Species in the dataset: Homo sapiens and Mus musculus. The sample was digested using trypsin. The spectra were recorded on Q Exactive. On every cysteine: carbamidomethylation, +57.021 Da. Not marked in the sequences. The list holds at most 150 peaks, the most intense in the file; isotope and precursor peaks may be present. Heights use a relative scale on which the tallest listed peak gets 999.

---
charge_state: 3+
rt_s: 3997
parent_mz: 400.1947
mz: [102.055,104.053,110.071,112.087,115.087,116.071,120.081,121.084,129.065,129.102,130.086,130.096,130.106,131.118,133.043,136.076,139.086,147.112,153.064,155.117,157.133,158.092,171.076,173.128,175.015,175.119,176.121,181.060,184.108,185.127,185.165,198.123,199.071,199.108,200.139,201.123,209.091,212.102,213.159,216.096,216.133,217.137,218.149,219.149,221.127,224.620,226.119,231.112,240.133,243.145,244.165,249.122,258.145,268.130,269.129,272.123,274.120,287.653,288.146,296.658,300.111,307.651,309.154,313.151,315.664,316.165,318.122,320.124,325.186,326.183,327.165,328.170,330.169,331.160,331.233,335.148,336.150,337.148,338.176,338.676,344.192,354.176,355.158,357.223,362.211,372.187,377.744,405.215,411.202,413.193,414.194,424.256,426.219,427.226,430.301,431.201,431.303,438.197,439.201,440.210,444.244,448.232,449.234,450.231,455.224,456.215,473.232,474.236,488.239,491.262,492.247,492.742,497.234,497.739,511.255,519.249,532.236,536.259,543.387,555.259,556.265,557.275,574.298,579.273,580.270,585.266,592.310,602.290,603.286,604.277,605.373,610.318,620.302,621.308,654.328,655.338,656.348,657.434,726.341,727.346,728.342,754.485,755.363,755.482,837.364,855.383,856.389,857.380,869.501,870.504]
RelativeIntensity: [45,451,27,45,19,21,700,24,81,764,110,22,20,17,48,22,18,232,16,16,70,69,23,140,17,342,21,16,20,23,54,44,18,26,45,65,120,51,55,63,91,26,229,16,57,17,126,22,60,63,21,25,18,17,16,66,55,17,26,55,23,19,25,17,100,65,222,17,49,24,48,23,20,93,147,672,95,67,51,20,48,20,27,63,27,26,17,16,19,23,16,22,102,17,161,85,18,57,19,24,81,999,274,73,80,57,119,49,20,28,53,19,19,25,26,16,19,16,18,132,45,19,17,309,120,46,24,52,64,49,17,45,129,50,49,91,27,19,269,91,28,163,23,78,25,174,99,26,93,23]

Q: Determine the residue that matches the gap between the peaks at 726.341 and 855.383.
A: That is a gap of 129.042, so it matches glutamate (E) (residue mass 129.043).

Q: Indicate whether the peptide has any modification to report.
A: No, nothing to report.

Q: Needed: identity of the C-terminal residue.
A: Arginine, R.

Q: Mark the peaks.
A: 175.119 is y1 | 335.148 is y2 | 448.232 is y3 | 224.620 is y3++ | 579.273 is y4 | 726.341 is y5 | 855.383 is y6 | 492.247 is y7++ | 216.096 is b2 | 344.192 is b3 | 473.232 is b4 | 620.302 is b5 | 158.092 is y1-NH3 | 318.122 is y2-NH3 | 355.158 is y5-NH3++ | 837.364 is y6-H2O | 199.071 is b2-NH3 | 326.183 is b3-H2O | 327.165 is b3-NH3 | 455.224 is b4-H2O | 602.290 is b5-H2O | 592.310 is a5 | 240.133 is internal KE-H2O | 243.145 is internal NK | 258.145 is internal KE | 274.120 is internal LC | 354.176 is internal NKE-H2O | 372.187 is internal NKE | 405.215 is internal KEF | 102.055 is immonium E | 104.053 is immonium M | 112.087 is immonium R-NH3 | 120.081 is immonium F | 133.043 is immonium C(cam) | 121.084 is immonium F isotope | 176.121 is y1 isotope | 328.170 is b3-NH3 isotope | 336.150 is y2 isotope | 449.234 is y3 isotope | 474.236 is b4 isotope | 621.308 is b5 isotope | 727.346 is y5 isotope | 856.389 is y6 isotope

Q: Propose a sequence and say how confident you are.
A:
#1 TNKEFMLCR - 0.99
Another precursor seems to contribute: LSKDPNIVIAK (3+, m/z 399.91): 147.112 is y1 | 201.123 is b2 | 218.149 is y2 | 331.233 is y3 | 430.301 is y4 | 444.244 is b4 | 543.387 is y5 | 655.338 is b6 | 754.485 is y7 | 869.501 is y8